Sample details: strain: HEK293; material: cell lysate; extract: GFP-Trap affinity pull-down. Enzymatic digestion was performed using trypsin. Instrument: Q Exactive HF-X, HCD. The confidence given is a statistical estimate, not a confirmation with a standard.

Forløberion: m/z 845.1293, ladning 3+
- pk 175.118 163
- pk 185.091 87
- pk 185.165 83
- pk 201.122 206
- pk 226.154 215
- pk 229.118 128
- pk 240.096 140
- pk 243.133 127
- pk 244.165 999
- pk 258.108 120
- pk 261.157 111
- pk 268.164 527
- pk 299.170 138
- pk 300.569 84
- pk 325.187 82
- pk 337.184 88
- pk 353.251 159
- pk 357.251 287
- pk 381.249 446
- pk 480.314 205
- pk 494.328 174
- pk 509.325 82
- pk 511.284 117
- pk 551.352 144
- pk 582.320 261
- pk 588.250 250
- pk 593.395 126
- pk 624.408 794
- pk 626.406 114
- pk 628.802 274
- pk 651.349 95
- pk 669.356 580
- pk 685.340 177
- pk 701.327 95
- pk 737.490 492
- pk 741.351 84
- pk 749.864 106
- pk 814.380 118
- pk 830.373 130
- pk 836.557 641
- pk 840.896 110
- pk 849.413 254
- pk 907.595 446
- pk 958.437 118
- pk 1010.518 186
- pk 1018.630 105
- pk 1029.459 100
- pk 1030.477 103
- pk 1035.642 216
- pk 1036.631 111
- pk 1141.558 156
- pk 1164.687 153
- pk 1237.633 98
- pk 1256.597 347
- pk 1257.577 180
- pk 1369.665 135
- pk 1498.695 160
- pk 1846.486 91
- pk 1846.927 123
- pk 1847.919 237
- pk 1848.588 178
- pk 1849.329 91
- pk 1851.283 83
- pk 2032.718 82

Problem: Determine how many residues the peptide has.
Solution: Peptide length = 24 residues.

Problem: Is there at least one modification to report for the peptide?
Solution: Modifications to report: none.

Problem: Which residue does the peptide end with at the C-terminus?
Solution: K = lysine.

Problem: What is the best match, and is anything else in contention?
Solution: KEGPVASPPFMDLEQAVLPAVIPK
Certainty: 0.99

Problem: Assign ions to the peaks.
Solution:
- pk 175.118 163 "?"
- pk 185.091 87 "internal-SP"
- pk 185.165 83 "?"
- pk 201.122 206 "internal-DL-CO"
- pk 226.154 215 "y2-H2O"
- pk 229.118 128 "internal-DL"
- pk 240.096 140 "internal-EQ-H2O"
- pk 243.133 127 "internal-LE"
- pk 244.165 999 "y2"
- pk 258.108 120 "internal-EQ"
- pk 261.157 111 "?"
- pk 268.164 527 "internal-PVA"
- pk 299.170 138 "internal-QAV"
- pk 300.569 84 "?"
- pk 325.187 82 "internal-GPVA"
- pk 337.184 88 "?"
- pk 353.251 159 "?"
- pk 357.251 287 "y3"
- pk 381.249 446 "internal-AVLP"
- pk 480.314 205 "?"
- pk 494.328 174 "?"
- pk 509.325 82 "?"
- pk 511.284 117 "b5"
- pk 551.352 144 "?"
- pk 582.320 261 "b6"
- pk 588.250 250 "internal-PPFMD"
- pk 593.395 126 "?"
- pk 624.408 794 "y6"
- pk 626.406 114 "?"
- pk 628.802 274 "b12++"
- pk 651.349 95 "b7-H2O"
- pk 669.356 580 "b7"
- pk 685.340 177 "b13++"
- pk 701.327 95 "internal-PPFMDL"
- pk 737.490 492 "y7"
- pk 741.351 84 "b14-NH3++"
- pk 749.864 106 "b14++"
- pk 814.380 118 "?"
- pk 830.373 130 "?"
- pk 836.557 641 "y8"
- pk 840.896 110 "b16-NH3++"
- pk 849.413 254 "b16++"
- pk 907.595 446 "y9"
- pk 958.437 118 "?"
- pk 1010.518 186 "b10"
- pk 1018.630 105 "y10-NH3"
- pk 1029.459 100 "?"
- pk 1030.477 103 "?"
- pk 1035.642 216 "y10"
- pk 1036.631 111 "?"
- pk 1141.558 156 "b11"
- pk 1164.687 153 "y11"
- pk 1237.633 98 "?"
- pk 1256.597 347 "b12"
- pk 1257.577 180 "?"
- pk 1369.665 135 "b13"
- pk 1498.695 160 "?"
- pk 1846.486 91 "?"
- pk 1846.927 123 "?"
- pk 1847.919 237 "?"
- pk 1848.588 178 "?"
- pk 1849.329 91 "?"
- pk 1851.283 83 "?"
- pk 2032.718 82 "?"

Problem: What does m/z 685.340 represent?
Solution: Peak at m/z 685.340, assigned b13++: the first 13 residues (KEGPVASPPFMDL), charge 2+.

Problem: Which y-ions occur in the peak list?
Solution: y2, y3, y6, y7, y8, y9, y10 and y11.